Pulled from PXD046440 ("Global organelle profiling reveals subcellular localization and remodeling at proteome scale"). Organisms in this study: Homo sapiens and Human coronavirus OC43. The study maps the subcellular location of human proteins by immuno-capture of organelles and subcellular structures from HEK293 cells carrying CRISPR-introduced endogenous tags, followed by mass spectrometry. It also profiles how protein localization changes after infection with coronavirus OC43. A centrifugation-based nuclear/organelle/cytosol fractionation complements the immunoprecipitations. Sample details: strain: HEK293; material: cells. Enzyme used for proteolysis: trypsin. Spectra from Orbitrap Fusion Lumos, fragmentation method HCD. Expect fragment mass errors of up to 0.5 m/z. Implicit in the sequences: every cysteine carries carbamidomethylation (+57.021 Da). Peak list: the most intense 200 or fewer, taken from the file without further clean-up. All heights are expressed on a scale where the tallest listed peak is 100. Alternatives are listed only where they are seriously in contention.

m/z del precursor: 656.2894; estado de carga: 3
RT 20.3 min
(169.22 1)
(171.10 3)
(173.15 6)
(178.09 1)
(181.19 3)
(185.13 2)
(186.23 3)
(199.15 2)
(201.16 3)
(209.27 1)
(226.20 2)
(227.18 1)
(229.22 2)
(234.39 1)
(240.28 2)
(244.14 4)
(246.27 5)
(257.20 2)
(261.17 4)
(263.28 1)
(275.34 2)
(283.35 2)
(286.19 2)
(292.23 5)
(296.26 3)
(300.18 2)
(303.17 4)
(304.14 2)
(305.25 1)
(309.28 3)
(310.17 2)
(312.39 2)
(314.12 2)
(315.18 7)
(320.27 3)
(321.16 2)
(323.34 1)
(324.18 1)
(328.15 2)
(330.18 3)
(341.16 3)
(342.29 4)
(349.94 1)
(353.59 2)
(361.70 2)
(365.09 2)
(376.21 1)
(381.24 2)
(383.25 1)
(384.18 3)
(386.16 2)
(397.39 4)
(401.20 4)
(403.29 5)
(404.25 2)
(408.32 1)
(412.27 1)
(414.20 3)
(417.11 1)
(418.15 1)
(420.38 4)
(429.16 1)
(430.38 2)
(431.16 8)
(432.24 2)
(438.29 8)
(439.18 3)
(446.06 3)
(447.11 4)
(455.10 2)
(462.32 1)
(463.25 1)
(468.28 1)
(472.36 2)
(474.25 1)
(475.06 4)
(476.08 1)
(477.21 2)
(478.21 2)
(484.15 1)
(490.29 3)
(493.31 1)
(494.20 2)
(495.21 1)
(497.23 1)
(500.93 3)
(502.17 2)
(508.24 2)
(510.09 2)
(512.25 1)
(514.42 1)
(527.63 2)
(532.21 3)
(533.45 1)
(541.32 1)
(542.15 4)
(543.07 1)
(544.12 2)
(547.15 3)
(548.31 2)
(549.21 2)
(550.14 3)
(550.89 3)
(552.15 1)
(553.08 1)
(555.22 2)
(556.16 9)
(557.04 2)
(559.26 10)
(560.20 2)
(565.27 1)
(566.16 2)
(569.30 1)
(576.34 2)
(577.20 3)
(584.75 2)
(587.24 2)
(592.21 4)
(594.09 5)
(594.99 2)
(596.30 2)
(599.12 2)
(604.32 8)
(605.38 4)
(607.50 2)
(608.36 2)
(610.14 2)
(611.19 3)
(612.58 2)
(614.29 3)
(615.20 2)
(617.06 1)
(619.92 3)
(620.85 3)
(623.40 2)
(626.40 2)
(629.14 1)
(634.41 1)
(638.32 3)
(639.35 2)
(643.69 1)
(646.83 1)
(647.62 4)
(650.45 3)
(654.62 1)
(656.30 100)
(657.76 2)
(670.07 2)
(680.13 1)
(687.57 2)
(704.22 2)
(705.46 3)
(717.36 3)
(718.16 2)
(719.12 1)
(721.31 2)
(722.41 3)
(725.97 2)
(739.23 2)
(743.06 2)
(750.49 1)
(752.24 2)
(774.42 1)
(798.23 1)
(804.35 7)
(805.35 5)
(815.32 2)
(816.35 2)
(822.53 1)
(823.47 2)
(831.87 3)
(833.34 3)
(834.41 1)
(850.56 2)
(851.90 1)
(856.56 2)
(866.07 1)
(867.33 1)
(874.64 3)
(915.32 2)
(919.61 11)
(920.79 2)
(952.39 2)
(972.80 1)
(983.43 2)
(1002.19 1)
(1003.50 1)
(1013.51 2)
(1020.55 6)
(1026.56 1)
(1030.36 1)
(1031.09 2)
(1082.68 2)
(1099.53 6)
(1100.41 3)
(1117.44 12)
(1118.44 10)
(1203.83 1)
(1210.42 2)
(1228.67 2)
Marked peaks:
| m/z | ion |
|---|---|
| 261.17 | y2 +NK |
| 376.21 | y3 +D |
| 490.29 | y4 +N |
| 604.32 | y5 +N |
| 717.36 | y6 +L |
| 804.35 | y7 +S |
| 919.61 | y8 +D |
| 1020.55 | y9 +T |
| 1117.44 | y10 +P |
| 559.26 | y10(2+) |
| 623.40 | y11(2+) +Q |
| 687.57 | y12(2+) +Q |
| 246.27 | b2 +MN |
| 303.17 | b3 +G |
| 431.16 | b4 +Q |
| 594.09 | b5 +Y |
| 722.41 | b6 +Q |
| 432.24 | b4 13C |
| 594.99 | b5 13C |
| 605.38 | y5 13C |
| 920.79 | y8 13C |
| 1118.44 | y10 13C |
Best candidate: MNGQYQQPTDSLNNDNK
Posterior probability: 0.99
PTMs: none; Molecular formula: C79H123N25O32S; Monoisotopic mass: 1965.8487 Da; Precursor mass error: -1.2 ppm; Intensity explained: 19%; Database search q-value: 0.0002; Protein: Ubiquitin carboxyl-terminal hydrolase 22 (USP22, Q9UPT9); Residues: 446-462; Species: Homo sapiens; Measured neutral mass: 1965.846 Da; Residues the ladder does not order: M1-N2, N16-K17